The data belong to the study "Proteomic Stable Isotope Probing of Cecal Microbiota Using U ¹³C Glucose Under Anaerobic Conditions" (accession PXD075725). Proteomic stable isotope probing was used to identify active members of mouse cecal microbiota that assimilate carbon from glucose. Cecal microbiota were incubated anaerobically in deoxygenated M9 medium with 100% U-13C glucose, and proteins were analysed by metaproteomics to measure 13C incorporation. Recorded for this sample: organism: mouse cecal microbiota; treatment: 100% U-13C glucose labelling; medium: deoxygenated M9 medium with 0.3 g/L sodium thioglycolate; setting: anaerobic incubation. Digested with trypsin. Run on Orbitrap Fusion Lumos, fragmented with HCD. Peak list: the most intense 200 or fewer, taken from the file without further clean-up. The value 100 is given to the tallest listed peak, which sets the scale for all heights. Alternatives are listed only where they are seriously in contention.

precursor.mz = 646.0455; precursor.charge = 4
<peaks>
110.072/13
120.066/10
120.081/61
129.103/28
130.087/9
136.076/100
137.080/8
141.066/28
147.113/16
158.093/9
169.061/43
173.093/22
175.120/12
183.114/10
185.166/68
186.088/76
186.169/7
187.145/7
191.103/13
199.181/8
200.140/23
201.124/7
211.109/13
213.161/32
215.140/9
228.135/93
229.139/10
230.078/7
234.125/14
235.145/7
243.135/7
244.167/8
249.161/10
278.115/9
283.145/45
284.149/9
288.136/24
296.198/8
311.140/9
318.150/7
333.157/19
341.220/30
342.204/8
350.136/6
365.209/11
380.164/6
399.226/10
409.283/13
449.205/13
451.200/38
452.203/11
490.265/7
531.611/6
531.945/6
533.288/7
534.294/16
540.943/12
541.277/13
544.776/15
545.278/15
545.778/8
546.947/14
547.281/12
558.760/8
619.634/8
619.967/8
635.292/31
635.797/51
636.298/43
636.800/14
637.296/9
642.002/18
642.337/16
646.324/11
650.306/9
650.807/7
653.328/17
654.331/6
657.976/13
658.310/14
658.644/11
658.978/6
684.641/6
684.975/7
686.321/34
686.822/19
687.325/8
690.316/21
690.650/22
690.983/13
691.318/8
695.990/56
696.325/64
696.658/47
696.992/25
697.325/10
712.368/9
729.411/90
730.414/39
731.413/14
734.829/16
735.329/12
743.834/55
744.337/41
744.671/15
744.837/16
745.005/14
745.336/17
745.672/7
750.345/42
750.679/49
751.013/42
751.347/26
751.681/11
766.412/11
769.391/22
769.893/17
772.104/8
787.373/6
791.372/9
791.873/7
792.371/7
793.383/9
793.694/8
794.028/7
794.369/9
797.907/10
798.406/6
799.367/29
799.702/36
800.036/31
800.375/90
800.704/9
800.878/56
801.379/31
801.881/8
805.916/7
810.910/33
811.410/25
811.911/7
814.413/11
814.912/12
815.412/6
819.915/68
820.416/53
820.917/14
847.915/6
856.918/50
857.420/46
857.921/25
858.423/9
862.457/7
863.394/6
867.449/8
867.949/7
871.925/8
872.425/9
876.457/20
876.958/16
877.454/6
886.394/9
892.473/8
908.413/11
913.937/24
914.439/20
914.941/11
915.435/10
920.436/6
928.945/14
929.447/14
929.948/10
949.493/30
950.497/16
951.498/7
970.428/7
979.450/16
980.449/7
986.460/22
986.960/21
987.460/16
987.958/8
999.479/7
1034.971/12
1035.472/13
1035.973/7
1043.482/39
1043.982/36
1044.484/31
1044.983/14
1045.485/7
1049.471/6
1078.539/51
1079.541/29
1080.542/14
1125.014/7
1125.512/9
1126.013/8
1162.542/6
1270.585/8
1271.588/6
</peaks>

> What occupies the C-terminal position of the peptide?
K (lysine).

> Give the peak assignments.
{"110.072": "imm. H", "120.081": "imm. F", "129.103": "y1-H2O", "130.087": "y1-NH3", "136.076": "imm. Y", "137.080": "imm. Y iso1", "147.113": "y1", "158.093": "a2", "169.061": "b2-NH3", "186.088": "b2", "318.150": "y5²⁺", "333.157": "b3", "619.634": "y15³⁺", "619.967": "y15³⁺ iso1", "635.292": "y5", "650.306": "y10²⁺", "650.807": "y10²⁺ iso1", "657.976": "y16³⁺", "658.310": "y16³⁺ iso1", "658.644": "y16³⁺ iso2", "658.978": "y16³⁺ iso3", "695.990": "y17³⁺", "696.325": "y17³⁺ iso1", "696.658": "y17³⁺ iso2", "696.992": "y17³⁺ iso3", "750.345": "y18³⁺", "750.679": "y18³⁺ iso1", "751.013": "y18³⁺ iso2", "751.347": "y18³⁺ iso3", "799.367": "y19³⁺", "799.702": "y19³⁺ iso1", "800.036": "y19³⁺ iso2", "814.413": "y13²⁺", "814.912": "y13²⁺ iso1", "815.412": "y13²⁺ iso2", "871.925": "y14²⁺", "872.425": "y14²⁺ iso1", "886.394": "y7", "920.436": "y15-NH3²⁺", "928.945": "y15²⁺", "929.447": "y15²⁺ iso1", "929.948": "y15²⁺ iso2", "986.460": "y16²⁺", "986.960": "y16²⁺ iso1", "987.460": "y16²⁺ iso2", "987.958": "y16²⁺ iso3", "999.479": "y8", "1034.971": "y17-NH3²⁺", "1035.472": "y17-NH3²⁺ iso1", "1035.973": "y17-NH3²⁺ iso2", "1043.482": "y17²⁺", "1043.982": "y17²⁺ iso1", "1044.484": "y17²⁺ iso2", "1044.983": "y17²⁺ iso3", "1125.014": "y18²⁺", "1125.512": "y18²⁺ iso1", "1126.013": "y18²⁺ iso2", "1162.542": "y9"}

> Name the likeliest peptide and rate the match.
#1 ANFYNDNDSLKHYLNHPMMEK: firm, 99%
Another precursor seems to contribute: VIEGYPVLMNR [z=2] - y1 175.120, b2 213.161, b3 342.204, b4 399.226, y4 533.288, y6 729.411, y7 892.473, y8 949.493, y9 1078.539